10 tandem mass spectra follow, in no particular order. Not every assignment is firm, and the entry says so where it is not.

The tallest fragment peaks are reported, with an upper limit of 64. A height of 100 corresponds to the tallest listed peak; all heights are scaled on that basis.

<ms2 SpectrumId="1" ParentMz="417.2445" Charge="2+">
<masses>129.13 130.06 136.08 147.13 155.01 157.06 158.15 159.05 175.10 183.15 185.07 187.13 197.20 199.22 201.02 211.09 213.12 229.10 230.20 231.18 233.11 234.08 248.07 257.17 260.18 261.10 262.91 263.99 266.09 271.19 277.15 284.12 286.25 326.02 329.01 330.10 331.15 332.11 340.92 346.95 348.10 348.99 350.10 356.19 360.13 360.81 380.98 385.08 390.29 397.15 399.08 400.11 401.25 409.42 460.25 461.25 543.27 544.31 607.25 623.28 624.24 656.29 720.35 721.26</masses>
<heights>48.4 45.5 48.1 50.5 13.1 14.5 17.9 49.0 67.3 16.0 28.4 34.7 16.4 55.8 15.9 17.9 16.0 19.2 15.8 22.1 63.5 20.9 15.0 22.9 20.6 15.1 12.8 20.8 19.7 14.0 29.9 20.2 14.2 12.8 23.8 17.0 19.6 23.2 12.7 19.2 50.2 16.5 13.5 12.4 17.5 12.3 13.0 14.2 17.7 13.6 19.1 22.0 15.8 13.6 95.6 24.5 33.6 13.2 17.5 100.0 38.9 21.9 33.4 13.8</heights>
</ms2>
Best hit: LLM[Oxidation]EALK
Posterior probability: 75%
Not ruled out: LLM[Oxidation]EAIK (prob. 20%)
Mass alone cannot separate the I and L versions.
Fragment annotation (top candidate):
m/z 129.13: y1-H2O
m/z 147.13: y1
m/z 199.22: a2
m/z 260.18: y2
m/z 331.15: y3
m/z 356.19: b3-H2O
m/z 360.81: y6 2+
m/z 460.25: y4
m/z 461.25: y4 iso1
m/z 607.25: y5
m/z 720.35: y6
m/z 721.26: y6 iso1

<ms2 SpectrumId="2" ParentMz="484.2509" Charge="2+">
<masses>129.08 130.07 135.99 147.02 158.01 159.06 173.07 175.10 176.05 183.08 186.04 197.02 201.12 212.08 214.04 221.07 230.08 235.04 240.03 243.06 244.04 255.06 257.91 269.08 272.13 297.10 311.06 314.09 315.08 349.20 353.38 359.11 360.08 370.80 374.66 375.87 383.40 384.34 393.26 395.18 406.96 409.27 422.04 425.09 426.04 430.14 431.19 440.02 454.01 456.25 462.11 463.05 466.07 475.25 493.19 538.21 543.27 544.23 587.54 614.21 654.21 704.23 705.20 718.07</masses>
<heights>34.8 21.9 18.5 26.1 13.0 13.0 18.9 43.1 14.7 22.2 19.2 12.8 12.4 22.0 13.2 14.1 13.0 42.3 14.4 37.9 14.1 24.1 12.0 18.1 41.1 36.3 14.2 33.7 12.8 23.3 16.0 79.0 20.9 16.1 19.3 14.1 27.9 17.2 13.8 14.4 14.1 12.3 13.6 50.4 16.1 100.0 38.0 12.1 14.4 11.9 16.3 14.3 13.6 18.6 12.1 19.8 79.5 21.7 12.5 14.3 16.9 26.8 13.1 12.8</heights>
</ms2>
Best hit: [Ammonia-loss]-QAGGQLASPR
Posterior probability: 99%
Fragment annotation:
m/z 158.01: y1-NH3
m/z 175.10: y1
m/z 183.08: b2
m/z 212.08: a3
m/z 240.03: b3
m/z 255.06: y2-NH3
m/z 269.08: a4
m/z 272.13: y2
m/z 297.10: b4
m/z 359.11: y3
m/z 360.08: y3 iso1
m/z 425.09: b5
m/z 426.04: b5 iso1
m/z 430.14: y4
m/z 431.19: y4 iso1
m/z 475.25: precursor-H2O 2+
m/z 538.21: b6
m/z 543.27: y5
m/z 544.23: y5 iso1

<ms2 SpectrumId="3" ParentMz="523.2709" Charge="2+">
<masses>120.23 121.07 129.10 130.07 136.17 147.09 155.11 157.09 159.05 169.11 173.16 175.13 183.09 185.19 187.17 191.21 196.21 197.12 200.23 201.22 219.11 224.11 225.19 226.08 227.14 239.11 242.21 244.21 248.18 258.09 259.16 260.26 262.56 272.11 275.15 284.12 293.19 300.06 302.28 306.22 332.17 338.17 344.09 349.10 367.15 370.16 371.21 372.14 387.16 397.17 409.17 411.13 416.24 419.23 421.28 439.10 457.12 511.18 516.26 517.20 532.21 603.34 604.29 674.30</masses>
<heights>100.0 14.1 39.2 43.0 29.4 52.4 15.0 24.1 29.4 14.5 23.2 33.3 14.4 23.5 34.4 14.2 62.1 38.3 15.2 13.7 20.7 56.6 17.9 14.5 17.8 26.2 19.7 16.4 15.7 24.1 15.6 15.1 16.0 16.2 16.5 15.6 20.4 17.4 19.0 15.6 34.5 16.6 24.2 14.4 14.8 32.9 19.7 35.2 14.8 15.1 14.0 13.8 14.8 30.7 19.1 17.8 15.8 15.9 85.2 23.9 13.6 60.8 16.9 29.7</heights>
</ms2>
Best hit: [Ammonia-loss]-QLFASPSGQK
Posterior probability: 99%
Fragment annotation:
m/z 120.23: F immonium
m/z 129.10: y1-H2O
m/z 147.09: y1
m/z 258.09: y2-NH3
m/z 275.15: y2
m/z 302.28: y6 2+
m/z 332.17: y3
m/z 344.09: a3
m/z 372.14: b3
m/z 419.23: y4
m/z 516.26: y5
m/z 517.20: y5 iso1
m/z 603.34: y6
m/z 604.29: y6 iso1
m/z 674.30: y7

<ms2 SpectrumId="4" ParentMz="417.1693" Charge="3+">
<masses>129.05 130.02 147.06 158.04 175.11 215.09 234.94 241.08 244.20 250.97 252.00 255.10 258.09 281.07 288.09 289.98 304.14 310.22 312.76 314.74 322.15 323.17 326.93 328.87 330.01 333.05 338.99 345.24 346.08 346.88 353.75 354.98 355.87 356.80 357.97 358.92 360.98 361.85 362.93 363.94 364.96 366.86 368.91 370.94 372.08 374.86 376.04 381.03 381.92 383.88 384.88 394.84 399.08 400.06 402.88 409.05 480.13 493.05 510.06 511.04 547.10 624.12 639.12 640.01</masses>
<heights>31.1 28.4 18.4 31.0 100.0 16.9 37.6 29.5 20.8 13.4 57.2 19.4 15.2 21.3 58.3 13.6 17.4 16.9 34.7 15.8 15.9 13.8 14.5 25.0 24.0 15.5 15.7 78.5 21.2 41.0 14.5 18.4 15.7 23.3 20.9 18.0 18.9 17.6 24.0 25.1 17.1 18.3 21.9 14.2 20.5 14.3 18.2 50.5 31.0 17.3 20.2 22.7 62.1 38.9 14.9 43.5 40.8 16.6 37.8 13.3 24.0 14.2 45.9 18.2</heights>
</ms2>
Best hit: NHEEEMASM[Oxidation]R
Posterior probability: 99%
Fragment annotation:
m/z 175.11: y1
m/z 234.94: b2-NH3
m/z 252.00: b2
m/z 322.15: y2
m/z 381.03: b3
m/z 409.05: y3
m/z 480.13: y4
m/z 493.05: b4-NH3
m/z 510.06: b4
m/z 511.04: b4 iso1
m/z 639.12: b5
m/z 640.01: b5 iso1

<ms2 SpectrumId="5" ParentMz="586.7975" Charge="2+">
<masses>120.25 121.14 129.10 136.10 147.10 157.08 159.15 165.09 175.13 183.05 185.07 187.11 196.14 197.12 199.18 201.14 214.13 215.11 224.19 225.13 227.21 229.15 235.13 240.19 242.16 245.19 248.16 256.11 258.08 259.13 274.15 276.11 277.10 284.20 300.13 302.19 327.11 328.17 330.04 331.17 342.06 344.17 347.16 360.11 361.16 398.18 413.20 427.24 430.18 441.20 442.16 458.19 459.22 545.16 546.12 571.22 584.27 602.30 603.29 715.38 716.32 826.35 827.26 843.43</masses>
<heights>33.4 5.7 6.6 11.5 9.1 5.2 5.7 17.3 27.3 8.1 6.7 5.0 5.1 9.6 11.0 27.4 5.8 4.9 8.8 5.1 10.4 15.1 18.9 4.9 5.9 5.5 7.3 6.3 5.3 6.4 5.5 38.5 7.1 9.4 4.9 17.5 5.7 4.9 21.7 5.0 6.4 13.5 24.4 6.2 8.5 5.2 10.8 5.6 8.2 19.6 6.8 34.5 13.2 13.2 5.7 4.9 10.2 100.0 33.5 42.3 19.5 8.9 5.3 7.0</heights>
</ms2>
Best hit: [Ammonia-loss]-QAFQIGSPWR
Posterior probability: 99%
Fragment annotation:
m/z 120.25: F immonium
m/z 157.08: y1-H2O
m/z 159.15: W immonium
m/z 165.09: b2-H2O
m/z 175.13: y1
m/z 183.05: b2
m/z 302.19: a3
m/z 330.04: b3
m/z 344.17: y2-NH3
m/z 361.16: y2
m/z 430.18: a4
m/z 441.20: b4-NH3 or y3-NH3
m/z 458.19: b4 or y3
m/z 545.16: y4
m/z 546.12: y4 iso1
m/z 571.22: b5
m/z 584.27: y5-H2O
m/z 602.30: y5
m/z 603.29: y5 iso1
m/z 715.38: y6
m/z 716.32: y6 iso1
m/z 843.43: y7

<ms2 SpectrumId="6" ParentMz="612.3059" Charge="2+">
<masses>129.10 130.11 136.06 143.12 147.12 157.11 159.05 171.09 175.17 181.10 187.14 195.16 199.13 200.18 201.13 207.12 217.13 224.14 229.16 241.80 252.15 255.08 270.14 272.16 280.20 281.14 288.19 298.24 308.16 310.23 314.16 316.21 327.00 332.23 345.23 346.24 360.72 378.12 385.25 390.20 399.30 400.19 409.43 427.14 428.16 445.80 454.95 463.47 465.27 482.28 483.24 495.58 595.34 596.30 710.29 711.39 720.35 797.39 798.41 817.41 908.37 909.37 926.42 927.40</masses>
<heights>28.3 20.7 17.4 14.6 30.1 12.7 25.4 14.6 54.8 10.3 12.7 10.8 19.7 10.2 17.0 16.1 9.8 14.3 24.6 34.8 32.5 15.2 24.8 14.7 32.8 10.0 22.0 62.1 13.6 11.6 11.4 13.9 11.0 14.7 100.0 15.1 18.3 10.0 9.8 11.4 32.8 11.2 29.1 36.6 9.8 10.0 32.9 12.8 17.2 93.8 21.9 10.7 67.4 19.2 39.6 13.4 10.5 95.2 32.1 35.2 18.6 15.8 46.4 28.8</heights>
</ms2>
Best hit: [Ammonia-loss]-QSVESDIHGLR
Posterior probability: 99%
Fragment annotation:
m/z 157.11: y1-H2O
m/z 171.09: a2
m/z 175.17: y1
m/z 181.10: b2-H2O
m/z 199.13: b2
m/z 270.14: a3 or y2-H2O
m/z 280.20: b3-H2O
m/z 288.19: y2
m/z 298.24: y5 2+ or b3
m/z 345.23: y3
m/z 399.30: y7 2+
m/z 427.14: b4
m/z 428.16: b4 iso1
m/z 465.27: y4-NH3
m/z 482.28: y4
m/z 483.24: y4 iso1
m/z 595.34: y5
m/z 596.30: y5 iso1
m/z 710.29: y6
m/z 711.39: y6 iso1
m/z 797.39: y7
m/z 798.41: y7 iso1
m/z 908.37: a9 or y8-H2O
m/z 926.42: y8
m/z 927.40: y8 iso1

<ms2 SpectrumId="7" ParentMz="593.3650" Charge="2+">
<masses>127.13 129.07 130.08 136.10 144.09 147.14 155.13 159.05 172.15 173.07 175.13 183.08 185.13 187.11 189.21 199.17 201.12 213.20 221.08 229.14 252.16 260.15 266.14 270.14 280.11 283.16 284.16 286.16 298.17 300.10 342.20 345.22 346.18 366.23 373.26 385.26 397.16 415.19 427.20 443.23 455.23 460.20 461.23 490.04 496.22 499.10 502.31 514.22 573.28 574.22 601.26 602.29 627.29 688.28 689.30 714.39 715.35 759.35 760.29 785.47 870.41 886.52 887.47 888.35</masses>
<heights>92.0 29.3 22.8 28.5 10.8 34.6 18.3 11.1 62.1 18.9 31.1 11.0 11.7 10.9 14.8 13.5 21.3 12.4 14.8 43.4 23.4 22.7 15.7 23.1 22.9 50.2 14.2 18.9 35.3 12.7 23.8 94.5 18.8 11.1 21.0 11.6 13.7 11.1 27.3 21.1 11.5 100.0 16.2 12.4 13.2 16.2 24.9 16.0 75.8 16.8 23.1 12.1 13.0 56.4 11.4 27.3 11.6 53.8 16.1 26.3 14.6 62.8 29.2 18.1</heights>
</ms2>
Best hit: K[Acetyl]KQEAVSILK
Posterior probability: 55%
Not ruled out: KK[Acetyl]QEAVSILK (prob. 40%)
The site of the modification is ambiguous.
Fragment annotation (top candidate):
m/z 129.07: y1-H2O
m/z 147.14: y1
m/z 260.15: y2
m/z 280.11: y5 2+
m/z 373.26: y3
m/z 427.20: b3
m/z 443.23: y4-NH3
m/z 460.20: y4
m/z 461.23: y4 iso1
m/z 627.29: b5
m/z 759.35: y7
m/z 760.29: y7 iso1

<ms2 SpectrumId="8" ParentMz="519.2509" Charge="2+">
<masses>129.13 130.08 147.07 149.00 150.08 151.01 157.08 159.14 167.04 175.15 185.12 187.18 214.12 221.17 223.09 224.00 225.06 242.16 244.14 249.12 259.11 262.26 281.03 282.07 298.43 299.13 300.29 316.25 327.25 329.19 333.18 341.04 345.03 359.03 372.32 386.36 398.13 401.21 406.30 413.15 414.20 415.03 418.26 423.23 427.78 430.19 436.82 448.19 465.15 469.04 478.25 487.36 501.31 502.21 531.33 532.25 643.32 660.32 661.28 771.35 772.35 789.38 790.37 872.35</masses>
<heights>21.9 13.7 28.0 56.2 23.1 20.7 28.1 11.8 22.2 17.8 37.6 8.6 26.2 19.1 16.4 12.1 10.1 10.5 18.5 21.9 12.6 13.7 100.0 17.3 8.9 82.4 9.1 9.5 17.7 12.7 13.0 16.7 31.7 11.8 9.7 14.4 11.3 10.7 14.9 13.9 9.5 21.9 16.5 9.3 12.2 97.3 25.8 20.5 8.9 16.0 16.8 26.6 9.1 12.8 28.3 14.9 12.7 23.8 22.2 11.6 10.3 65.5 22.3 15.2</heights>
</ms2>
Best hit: TM[Oxidation]EEIRDK
Posterior probability: 99%
Fragment annotation:
m/z 147.07: y1
m/z 244.14: y2-H2O
m/z 249.12: b2
m/z 262.26: y2
m/z 401.21: y3-NH3
m/z 418.26: y3
m/z 531.33: y4
m/z 643.32: y5-NH3
m/z 660.32: y5
m/z 771.35: y6-H2O
m/z 789.38: y6
m/z 790.37: y6 iso1

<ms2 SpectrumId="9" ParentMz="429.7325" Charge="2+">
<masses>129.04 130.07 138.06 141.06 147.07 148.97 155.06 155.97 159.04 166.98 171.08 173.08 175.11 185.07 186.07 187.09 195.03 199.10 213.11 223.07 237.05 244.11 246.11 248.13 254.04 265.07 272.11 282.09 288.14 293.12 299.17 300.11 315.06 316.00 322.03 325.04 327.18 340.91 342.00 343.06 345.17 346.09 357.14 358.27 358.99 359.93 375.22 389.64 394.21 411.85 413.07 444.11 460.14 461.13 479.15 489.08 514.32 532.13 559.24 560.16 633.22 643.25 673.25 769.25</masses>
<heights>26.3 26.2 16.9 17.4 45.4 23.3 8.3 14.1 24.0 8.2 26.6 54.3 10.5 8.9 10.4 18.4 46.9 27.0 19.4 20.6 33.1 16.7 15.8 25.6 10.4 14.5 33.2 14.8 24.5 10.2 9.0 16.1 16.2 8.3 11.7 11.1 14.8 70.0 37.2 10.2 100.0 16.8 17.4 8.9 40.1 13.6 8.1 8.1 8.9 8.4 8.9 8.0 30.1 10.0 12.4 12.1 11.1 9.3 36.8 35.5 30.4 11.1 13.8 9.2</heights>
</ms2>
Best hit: [Acetyl]-KEVDPTK
Posterior probability: 85%
Not ruled out: K[Acetyl]EVDPTK (prob. 10%)
The site of the modification is ambiguous.
Fragment annotation (top candidate):
m/z 129.04: y1-H2O
m/z 147.07: y1
m/z 171.08: b1
m/z 248.13: y2
m/z 272.11: a2
m/z 282.09: b2-H2O
m/z 300.11: b2
m/z 327.18: y3-H2O
m/z 345.17: y3
m/z 460.14: y4
m/z 461.13: y4 iso1
m/z 559.24: y5

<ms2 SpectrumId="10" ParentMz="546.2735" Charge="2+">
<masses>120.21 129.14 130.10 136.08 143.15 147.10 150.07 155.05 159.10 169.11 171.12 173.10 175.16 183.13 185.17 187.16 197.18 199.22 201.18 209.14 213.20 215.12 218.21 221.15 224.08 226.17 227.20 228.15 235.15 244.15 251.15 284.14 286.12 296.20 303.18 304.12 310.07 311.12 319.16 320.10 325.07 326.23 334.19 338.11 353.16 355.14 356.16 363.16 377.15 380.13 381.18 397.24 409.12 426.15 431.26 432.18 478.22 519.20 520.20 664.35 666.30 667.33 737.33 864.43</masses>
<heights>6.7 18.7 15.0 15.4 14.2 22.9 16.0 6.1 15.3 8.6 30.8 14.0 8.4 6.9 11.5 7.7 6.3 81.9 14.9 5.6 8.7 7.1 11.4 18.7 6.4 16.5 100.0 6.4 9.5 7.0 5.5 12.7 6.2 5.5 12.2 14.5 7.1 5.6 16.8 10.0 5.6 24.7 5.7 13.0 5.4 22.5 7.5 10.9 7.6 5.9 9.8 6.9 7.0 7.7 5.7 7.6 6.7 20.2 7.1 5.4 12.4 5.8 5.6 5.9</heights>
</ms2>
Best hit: [Gln->pyro-Glu]-QNEAFSLTAK
Posterior probability: 99%
Fragment annotation:
m/z 120.21: F immonium
m/z 129.14: y1-H2O
m/z 147.10: y1
m/z 201.18: y2-NH3
m/z 209.14: b2-NH3
m/z 218.21: y2
m/z 226.17: b2
m/z 319.16: y3
m/z 338.11: b3-NH3
m/z 355.14: b3
m/z 356.16: b3 iso1
m/z 409.12: b4-NH3
m/z 426.15: b4
m/z 432.18: y4
m/z 519.20: y5
m/z 520.20: y5 iso1
m/z 666.30: y6
m/z 667.33: y6 iso1
m/z 737.33: y7

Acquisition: The specimen is from Mus musculus. The instrument in this experiment was Orbitrap Fusion Lumos. Fragment m/z values are accurate only to about 0.5.